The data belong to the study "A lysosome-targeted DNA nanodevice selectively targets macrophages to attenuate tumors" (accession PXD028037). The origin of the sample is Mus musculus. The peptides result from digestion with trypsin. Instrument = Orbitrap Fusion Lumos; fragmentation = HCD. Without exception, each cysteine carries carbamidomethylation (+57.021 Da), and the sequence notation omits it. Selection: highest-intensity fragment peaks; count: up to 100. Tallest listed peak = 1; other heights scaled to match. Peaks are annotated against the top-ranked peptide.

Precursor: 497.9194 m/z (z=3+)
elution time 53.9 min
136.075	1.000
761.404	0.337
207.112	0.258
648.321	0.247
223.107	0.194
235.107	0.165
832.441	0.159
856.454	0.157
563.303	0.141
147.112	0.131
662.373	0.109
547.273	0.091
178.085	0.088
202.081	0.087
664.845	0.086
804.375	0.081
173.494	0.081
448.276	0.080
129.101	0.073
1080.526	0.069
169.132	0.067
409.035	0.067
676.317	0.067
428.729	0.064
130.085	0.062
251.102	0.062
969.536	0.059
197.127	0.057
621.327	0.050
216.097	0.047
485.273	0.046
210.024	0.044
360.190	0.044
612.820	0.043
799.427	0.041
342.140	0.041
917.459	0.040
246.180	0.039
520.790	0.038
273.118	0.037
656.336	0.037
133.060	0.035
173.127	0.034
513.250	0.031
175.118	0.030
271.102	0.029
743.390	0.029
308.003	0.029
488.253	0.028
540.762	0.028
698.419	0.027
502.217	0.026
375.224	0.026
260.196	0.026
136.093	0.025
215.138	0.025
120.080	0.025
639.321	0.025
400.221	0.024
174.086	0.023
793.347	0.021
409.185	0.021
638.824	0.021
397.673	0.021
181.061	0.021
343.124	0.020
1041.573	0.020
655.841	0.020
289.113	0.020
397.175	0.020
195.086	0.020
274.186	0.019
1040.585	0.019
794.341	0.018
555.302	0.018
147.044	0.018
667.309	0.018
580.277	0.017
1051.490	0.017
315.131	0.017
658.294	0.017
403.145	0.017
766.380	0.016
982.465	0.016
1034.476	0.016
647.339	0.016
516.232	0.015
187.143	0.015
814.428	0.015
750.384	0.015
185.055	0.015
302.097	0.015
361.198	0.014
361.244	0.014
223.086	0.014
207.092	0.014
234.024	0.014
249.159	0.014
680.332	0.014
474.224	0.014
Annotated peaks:
147.112: y1
260.196: y2
361.244: y3
448.276: y4
563.303: y5
662.373: y6
799.427: y7
400.221: y7++
856.454: y8
428.729: y8++
969.536: y9
485.273: y9++
1040.585: y10
520.790: y10++
621.327: y12++
664.845: y13++
251.102: b2
129.101: y1-H2O
130.085: y1-NH3
555.302: y11-H2O++
612.820: y12-NH3++
655.841: y13-H2O++
656.336: y13-NH3++
223.107: a2
174.086: SN-CO internal
187.143: TI-CO internal
195.086: GH internal
197.127: TI-H2O internal
202.081: SN internal
215.138: TI internal
271.102: SNS-H2O internal
273.118: NSA internal
289.113: SNS internal
409.185: GHVN(deam) internal
136.075: immonium Y
Possible peptides:
1. YSNSALGHVN(deam)STIK	0.99
Modifications: deamidation on N10 | Formula: C64H102N18O23 | Calculated mass: 1490.7365 Da | Share of listed intensity explained: 50% | Bond coverage: 12 of 13 | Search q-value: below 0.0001 | Neutral mass: 1490.736 Da